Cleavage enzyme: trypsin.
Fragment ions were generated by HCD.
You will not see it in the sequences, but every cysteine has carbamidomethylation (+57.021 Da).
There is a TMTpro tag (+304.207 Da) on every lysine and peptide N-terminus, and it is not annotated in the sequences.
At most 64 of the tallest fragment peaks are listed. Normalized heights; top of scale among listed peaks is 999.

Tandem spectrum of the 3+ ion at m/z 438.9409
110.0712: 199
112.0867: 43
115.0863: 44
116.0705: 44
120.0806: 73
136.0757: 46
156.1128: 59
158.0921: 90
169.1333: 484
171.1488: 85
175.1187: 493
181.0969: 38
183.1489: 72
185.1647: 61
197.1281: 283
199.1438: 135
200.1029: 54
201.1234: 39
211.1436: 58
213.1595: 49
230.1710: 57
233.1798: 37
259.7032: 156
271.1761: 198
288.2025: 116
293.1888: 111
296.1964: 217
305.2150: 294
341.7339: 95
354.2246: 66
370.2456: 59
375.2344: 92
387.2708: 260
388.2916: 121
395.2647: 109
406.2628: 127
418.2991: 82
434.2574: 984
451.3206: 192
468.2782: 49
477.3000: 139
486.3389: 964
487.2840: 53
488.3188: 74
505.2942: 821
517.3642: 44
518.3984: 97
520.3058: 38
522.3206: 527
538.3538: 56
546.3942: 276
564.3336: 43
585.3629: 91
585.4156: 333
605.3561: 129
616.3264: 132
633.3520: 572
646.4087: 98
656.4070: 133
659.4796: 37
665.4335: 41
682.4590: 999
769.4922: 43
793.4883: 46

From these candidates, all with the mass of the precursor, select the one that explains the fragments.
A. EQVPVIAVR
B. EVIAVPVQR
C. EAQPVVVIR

C: EAQPVVVIR.

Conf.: firm, 99%
Explained peaks:
* 112.0867 = imm. R-NH3
* 158.0921 = y1-NH3
* 169.1333 = int(PV-CO)
* 171.1488 = int(VV-CO)
* 175.1187 = y1
* 185.1647 = int(VI-CO)
* 197.1281 = int(PV)
* 199.1438 = int(VV)
* 200.1029 = int(AQ)
* 213.1595 = int(VI)
* 271.1761 = y2-NH3
* 288.2025 = y2
* 296.1964 = int(PVV)
* 305.2150 = whole tag
* 341.7339 = y6^2
* 370.2456 = y3-NH3
* 387.2708 = y3
* 395.2647 = int(PVVV)
* 406.2628 = a1
* 434.2574 = b1
* 477.3000 = a2
* 486.3389 = y4
* 487.2840 = b2-H2O
* 505.2942 = b2
* 605.3561 = a3
* 616.3264 = b3-NH3
* 633.3520 = b3
* 665.4335 = y6-NH3
* 682.4590 = y6
* 793.4883 = y7-NH3